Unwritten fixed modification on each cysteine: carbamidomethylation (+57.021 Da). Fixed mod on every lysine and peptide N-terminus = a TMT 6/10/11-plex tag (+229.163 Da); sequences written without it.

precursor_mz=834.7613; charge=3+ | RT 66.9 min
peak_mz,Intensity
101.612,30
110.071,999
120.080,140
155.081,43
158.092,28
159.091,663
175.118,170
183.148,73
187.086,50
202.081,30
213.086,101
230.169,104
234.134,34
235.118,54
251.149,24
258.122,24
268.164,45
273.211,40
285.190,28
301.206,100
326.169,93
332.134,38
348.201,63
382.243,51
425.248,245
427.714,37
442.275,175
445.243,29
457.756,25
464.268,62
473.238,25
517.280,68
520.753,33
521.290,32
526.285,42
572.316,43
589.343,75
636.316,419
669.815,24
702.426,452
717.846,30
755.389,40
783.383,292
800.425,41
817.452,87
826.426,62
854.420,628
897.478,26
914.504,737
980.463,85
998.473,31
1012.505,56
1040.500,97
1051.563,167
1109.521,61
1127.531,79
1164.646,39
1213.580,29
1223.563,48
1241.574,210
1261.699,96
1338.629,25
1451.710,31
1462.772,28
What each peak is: 175.118 (y1 +R), 442.275 (y4 +PGL), 589.343 (y5 +F), 702.426 (y6 +I), 817.452 (y7 +D), 914.504 (y8 +P), 457.756 (y8^2), 1051.563 (y9 +H), 526.285 (y9^2), 1164.646 (y10 +L), 1261.699 (y11 +P), 1462.772 (y13 +SN), 301.206 (b1 +A), 464.268 (b2 +Y), 521.290 (b3 +G), 636.316 (b4 +D), 783.383 (b5 +F), 854.420 (b6 +A), 1040.500 (b7 +W), 1127.531 (b8 +S), 1241.574 (b9 +N), 1338.629 (b10 +P), 1451.710 (b11 +L), 158.092 (y1-17), 425.248 (y4-17), 572.316 (y5-17), 800.425 (y7-17), 897.478 (y8-17), 517.280 (y9-18^2), 1109.521 (b8-18), 1223.563 (b9-18), 273.211 (a1), 755.389 (a5), 826.426 (a6), 1012.505 (a7), 1213.580 (a9), 155.081 (int PG), 202.081 (int SN), 213.086 (int PD), 235.118 (int HP), 251.149 (int LH), 258.122 (int AW), 268.164 (int PGL), 326.169 (int PDI), 348.201 (int PLH), 473.238 (int PDIF), 110.071 (imm(H)), 120.080 (imm(F)), 159.091 (imm(W)), 230.169 (whole tag)
Proposed peptide: AYGDFAWSNPLHPDIFPGLR (prob. 0.99)
Molecular formula: C116[13C]4H169N28[15N]O30; Monoisotopic mass: 2501.2695 Da; Error: -3.0 ppm; Matched intensity: 93%; Bonds covered: 17 of 19; Residues the ladder does not order: P17-L19

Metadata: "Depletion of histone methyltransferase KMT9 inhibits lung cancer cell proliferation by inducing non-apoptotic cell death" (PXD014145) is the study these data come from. Organism: Homo sapiens. The protein sample was treated with trypsin for digestion. Note that the data were acquired on Q Exactive with HCD fragmentation.